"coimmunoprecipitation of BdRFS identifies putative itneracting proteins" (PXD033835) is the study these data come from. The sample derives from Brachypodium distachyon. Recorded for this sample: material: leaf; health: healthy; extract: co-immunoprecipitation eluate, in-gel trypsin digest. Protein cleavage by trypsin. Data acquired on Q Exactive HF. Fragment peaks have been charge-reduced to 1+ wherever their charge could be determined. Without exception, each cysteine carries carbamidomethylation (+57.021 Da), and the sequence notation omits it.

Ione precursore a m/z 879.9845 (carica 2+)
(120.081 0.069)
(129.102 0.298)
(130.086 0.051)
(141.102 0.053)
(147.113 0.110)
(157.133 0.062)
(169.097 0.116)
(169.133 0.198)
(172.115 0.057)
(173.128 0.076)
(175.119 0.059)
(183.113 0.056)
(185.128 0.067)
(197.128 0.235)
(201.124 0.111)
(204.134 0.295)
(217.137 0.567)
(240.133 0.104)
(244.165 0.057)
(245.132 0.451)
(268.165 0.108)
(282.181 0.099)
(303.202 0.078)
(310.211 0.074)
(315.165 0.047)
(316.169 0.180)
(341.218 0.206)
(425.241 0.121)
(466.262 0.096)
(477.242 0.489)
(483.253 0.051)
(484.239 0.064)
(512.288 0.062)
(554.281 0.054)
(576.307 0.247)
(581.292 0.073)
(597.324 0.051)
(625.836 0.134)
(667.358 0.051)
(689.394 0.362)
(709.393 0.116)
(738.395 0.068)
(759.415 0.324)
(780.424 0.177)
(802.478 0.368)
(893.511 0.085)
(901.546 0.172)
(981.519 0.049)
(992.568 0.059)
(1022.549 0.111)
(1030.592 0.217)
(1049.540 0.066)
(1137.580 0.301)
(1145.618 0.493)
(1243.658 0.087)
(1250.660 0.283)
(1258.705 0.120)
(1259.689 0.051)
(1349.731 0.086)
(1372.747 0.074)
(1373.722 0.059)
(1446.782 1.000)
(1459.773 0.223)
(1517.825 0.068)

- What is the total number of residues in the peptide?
  17 residues.

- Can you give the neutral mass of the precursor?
  Applying (m/z − 1.00728) × 2 yields 1757.954 Da.

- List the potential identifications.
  {"LSVSNLDEVILVGGSTR": "99%"}

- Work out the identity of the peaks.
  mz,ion
175.119,y1+
477.242,y5+
576.307,y6+
689.394,y7+
802.478,y8+
901.546,y9+
1030.592,y10+
1145.618,y11+
1258.705,y12+
1372.747,y13+
1459.773,y14+
201.124,b2+
183.113,b2-H2O+
282.181,b3-H2O+
483.253,b5-H2O+
484.239,b5-NH3+
597.324,b6-NH3+
173.128,a2+
315.165,SNL internal

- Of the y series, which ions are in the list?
  y1, y5, y6, y7, y8, y9, y10, y11, y12, y13 and y14.

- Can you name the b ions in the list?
  b2.

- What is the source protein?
  Uncharacterized protein (LOC100842588, I1ITD0), residues 372 to 388.